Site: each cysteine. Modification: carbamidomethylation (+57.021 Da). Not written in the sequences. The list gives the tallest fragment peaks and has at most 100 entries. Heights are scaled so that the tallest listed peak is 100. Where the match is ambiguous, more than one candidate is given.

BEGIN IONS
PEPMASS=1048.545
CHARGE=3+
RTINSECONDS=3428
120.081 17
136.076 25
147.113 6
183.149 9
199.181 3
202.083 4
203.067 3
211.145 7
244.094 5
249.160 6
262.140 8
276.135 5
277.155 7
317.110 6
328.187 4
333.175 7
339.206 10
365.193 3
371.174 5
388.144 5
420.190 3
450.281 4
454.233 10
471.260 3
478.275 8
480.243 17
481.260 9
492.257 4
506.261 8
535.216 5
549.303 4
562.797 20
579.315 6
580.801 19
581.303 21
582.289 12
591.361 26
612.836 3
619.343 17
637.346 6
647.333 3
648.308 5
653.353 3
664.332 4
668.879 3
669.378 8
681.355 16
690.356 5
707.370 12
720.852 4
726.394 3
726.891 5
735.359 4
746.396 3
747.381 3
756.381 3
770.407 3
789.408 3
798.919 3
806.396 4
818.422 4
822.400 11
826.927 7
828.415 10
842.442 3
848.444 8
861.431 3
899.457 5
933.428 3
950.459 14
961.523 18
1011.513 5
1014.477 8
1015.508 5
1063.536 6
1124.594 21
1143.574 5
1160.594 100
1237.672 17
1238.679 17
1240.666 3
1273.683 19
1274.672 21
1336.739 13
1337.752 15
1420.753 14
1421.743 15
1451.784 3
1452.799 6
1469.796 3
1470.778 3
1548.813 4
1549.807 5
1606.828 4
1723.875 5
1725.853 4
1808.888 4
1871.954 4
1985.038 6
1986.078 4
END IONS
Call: LINHLPCIYLVDSGGAFLPLQDQVFADK
Reliability: 0.99
Next best: none close
Elemental formula: C145H223N35O41S | Precursor neutral mass: 3142.613 Da | Specificity: one end was not made by the enzyme | Order not fixed by the main ion series: L1-H4, P6-C7, S13-G14
Assigned peaks: imm F = 120.081 | imm Y = 136.076 | y1 = 147.113 | int. LP-CO = 183.149 | a2 = 199.181 | int. SGG = 202.083 | int. DS = 203.067 | int. LP = 211.145 | int. QD = 244.094 | int. IY-CO = 249.160 | y2 = 262.140 | int. GAF = 276.135 | int. IY = 277.155 | int. DSGG = 317.110 | int. LVD = 328.187 | y3 = 333.175 | int. INH = 365.193 | int. LPC = 371.174 | a4 = 450.281 | int. PLQD = 454.233 | b4 = 478.275 | y4 = 480.243 | b8++ = 481.260 | b9++ = 562.797 | y5 = 579.315 | y10++ = 580.801 | y10++ 13C = 581.303 | int. PLQDQ = 582.289 | b5 = 591.361 | b10++ = 619.343 | y11++ = 637.346 | b11++ = 668.879 | int. PLQDQV = 681.355 | y6-NH3 = 690.356 | y6 = 707.370 | b12++ = 726.394 | b12++ 13C = 726.891 | y13++ = 746.396 | b14-H2O++ = 789.408 | b15-NH3++ = 818.422 | y7 = 822.400 | b15++ = 826.927 | b7 = 848.444 | y8-NH3 = 933.428 | y8 = 950.459 | b8 = 961.523 | y9 = 1063.536 | b9 = 1124.594 | y10-NH3 = 1143.574 | y10 = 1160.594 | b10 = 1237.672 | b10 13C = 1238.679 | y11 = 1273.683 | b23-NH3++ = 1274.672 | b11 = 1336.739 | b11 13C = 1337.752 | y12 = 1420.753 | b12 = 1451.784 | y14 = 1548.813 | y14 13C = 1549.807 | b16 = 1723.875

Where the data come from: Species in the dataset: Legionella pneumophila subsp. pneumophila and Legionella pneumophila subsp. pneumophila str. Philadelphia 1. Recorded for this sample: strain: Philadelphia 1 (ATCC 33152); extract: StrepXT affinity purification, SDS-PAGE gel band. Proteolysis was carried out with trypsin. Note that the instrument was Orbitrap Exploris 240.